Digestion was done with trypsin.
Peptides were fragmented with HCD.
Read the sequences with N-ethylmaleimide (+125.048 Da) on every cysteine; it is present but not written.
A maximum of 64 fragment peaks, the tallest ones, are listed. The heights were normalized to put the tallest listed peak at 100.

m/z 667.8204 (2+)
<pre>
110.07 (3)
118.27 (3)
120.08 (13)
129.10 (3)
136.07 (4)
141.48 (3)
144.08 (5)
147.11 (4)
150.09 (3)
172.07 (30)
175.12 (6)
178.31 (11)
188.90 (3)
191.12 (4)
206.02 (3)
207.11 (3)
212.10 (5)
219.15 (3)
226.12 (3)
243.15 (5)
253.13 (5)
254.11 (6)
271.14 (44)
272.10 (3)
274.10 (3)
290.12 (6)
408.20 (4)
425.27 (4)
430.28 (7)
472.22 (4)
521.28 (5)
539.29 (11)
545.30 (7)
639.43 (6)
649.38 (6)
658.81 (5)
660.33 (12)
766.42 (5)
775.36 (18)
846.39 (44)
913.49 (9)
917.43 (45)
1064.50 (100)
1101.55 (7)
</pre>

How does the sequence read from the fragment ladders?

The precursor at m/z 667.8204 with charge 2+ has a neutral mass of 1333.626 Da.

y series from the C-terminal end, starting value H2O + H+ (19.018):
y1 175.12: +156.10 = R
y? 430.28: +255.16 = possibly R + V
y? 545.30: +115.02 = D
y? 660.33: +115.03 = D
y? 775.36: +115.03 = D
y? 846.39: +71.03 = A
y? 917.43: +71.04 = A
y? 1064.50: +147.07 = F
Difference between MH+ and the last y ion: 270.13 = possibly N + R

The b ions, taken from the N-terminus, build up from a proton (1.007):
b2 172.07: +171.06 = possibly G + N
b3 271.14: +99.07 = V

Partial sequence: [171.06]VFAADDD[255.16]R.

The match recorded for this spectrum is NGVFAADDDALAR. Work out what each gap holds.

The gap of 171.06 is NG, calculated 171.064.
The gap of 255.16 is ALA, calculated 255.158.
Peptide mass: 1333.626 Da (calculated).

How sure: 99%
Assigned peaks: imm(F) 120.08; a2 144.08; b2 172.07; y1 175.12; a3 243.15; b3-H2O 253.13; b3-NH3 254.11; b3 271.14; y4 430.28; y5 545.30; precursor-H2O++ 658.81; y6 660.33; y7 775.36; y8 846.39; y9 917.43; y10 1064.50